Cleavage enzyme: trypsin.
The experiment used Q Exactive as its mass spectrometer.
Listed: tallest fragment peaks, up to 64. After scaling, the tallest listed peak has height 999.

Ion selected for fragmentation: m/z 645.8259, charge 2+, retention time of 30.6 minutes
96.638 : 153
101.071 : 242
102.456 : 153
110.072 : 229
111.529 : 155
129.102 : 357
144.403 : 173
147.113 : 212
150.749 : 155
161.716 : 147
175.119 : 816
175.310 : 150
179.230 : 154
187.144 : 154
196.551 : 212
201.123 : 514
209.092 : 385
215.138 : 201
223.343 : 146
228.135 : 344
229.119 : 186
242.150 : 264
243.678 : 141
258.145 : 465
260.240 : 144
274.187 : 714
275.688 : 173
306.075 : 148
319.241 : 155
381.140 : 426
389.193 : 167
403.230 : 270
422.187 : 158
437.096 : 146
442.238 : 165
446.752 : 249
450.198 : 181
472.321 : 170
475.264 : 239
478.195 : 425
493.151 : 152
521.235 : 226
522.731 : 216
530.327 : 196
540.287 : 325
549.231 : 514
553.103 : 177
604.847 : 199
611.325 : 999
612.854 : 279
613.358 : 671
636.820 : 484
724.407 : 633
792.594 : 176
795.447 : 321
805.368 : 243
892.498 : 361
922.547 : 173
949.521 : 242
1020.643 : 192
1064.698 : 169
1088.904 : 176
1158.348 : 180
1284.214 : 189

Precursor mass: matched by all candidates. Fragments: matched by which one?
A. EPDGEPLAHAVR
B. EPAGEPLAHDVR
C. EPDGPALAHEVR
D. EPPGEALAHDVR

C = EPDGPALAHEVR.

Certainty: 99%
Marked peaks:
mz,ion
110.072,imm H
175.119,y1
201.123,internal EV-CO
209.092,b2-H2O
229.119,internal EV
274.187,y2
381.140,b4-H2O
403.230,y3
446.752,y8^2
475.264,y9^2
478.195,b5-H2O
540.287,y4
549.231,b6-H2O
611.325,y5
636.820,precursor-H2O^2
724.407,y6
795.447,y7
892.498,y8
949.521,y9